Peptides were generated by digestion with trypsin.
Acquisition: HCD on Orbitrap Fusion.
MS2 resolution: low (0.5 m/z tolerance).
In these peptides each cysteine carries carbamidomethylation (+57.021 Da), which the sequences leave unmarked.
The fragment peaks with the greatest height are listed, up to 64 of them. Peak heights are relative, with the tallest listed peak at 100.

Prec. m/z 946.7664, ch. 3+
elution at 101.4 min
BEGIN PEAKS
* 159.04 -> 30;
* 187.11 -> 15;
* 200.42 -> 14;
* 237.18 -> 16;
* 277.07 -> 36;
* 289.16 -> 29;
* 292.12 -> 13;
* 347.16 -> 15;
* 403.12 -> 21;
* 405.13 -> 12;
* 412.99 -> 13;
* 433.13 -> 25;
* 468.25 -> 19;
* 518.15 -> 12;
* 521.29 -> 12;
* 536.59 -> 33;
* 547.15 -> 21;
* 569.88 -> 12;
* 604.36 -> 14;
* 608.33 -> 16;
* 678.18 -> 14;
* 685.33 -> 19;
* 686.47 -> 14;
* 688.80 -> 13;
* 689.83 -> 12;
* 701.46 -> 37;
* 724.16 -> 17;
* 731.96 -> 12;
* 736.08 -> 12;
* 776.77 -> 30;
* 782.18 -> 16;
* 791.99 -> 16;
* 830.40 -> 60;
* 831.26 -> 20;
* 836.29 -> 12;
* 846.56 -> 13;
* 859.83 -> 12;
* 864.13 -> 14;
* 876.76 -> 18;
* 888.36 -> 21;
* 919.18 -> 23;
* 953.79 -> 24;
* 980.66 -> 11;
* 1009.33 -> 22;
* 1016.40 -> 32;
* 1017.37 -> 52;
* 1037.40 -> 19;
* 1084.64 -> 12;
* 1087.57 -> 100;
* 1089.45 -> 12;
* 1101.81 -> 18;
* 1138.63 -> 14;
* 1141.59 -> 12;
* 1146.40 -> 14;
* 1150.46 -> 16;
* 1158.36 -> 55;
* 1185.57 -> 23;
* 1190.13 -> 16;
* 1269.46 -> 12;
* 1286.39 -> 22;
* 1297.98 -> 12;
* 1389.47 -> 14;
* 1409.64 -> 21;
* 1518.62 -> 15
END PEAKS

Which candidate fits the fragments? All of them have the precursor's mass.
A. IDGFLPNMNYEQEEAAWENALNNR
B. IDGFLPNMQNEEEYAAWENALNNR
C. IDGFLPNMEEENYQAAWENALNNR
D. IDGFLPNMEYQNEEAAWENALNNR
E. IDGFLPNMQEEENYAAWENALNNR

It is C, IDGFLPNMEEENYQAAWENALNNR.

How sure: very high
Fragment assignments:
m/z 1087.57: y9
m/z 830.40: y7
m/z 1158.36: y10
m/z 1017.37: b9
m/z 701.46: y6
m/z 1016.40: y8
m/z 159.04: W immonium
m/z 776.77: b13^2+
m/z 289.16: y2
m/z 433.13: b4
m/z 1286.39: y11
m/z 888.36: b8
m/z 403.12: y3
m/z 831.26: y7 isotope
m/z 876.76: b15^2+
m/z 782.18: y13^2+
m/z 1146.40: b10
m/z 1389.47: b12
m/z 405.13: a4
m/z 1269.46: y11-17